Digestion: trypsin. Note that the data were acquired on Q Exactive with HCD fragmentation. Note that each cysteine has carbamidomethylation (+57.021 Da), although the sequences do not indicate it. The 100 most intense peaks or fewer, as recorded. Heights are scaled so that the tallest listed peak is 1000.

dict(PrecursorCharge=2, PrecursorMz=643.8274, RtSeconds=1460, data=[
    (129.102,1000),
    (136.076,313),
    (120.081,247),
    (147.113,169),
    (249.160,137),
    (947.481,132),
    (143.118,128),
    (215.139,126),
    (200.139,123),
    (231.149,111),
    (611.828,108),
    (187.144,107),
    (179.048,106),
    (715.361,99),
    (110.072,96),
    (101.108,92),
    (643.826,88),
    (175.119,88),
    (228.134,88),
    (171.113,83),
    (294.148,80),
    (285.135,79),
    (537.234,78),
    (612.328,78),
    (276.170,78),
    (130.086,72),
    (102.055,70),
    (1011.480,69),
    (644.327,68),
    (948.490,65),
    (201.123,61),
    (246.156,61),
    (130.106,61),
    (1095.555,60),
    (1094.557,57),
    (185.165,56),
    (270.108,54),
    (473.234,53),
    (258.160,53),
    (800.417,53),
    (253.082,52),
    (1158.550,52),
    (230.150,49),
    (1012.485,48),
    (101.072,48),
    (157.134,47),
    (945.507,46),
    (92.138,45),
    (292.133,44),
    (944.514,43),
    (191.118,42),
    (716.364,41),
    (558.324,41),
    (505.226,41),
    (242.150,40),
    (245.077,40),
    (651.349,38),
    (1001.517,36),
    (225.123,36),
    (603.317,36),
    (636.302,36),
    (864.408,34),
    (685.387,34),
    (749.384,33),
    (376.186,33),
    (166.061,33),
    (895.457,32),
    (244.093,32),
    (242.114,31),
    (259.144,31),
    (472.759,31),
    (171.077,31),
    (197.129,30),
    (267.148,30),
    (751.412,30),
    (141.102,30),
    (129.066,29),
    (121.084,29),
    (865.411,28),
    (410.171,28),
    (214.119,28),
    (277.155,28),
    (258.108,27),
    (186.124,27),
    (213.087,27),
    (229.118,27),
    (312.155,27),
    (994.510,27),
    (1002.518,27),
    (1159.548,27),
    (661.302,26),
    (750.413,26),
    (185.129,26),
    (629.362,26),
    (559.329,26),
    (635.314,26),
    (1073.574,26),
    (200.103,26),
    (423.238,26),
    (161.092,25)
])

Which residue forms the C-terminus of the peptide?
It is lysine (K).

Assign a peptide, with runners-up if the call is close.
KFFDLVNEM[Oxidation]K
Estimated probability: 0.99

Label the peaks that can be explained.
101.108 a1, 102.055 E immonium, 120.081 F immonium, 121.084 F immonium+i, 129.102 y1-H2O, 130.086 y1-NH3, 130.106 y1-H2O+i, 147.113 y1, 230.150 y2-CH4SO, 258.160 b2-H2O, 259.144 b2-NH3, 276.170 b2, 294.148 y2, 423.238 b3, 473.234 y4-CH4SO, 537.234 y4, 611.828 p-CH4SO²⁺, 612.328 p-CH4SO²⁺+i, 635.314 p-NH3²⁺, 636.302 y5, 643.826 p²⁺, 644.327 p²⁺+i, 651.349 b5, 685.387 y6-CH4SO, 749.384 y6, 750.413 b6, 800.417 y7-CH4SO, 864.408 y7, 865.411 y7+i, 947.481 y8-CH4SO, 948.490 y8-CH4SO+i, 1011.480 y8, 1012.485 y8+i, 1158.550 y9, 1159.548 y9+i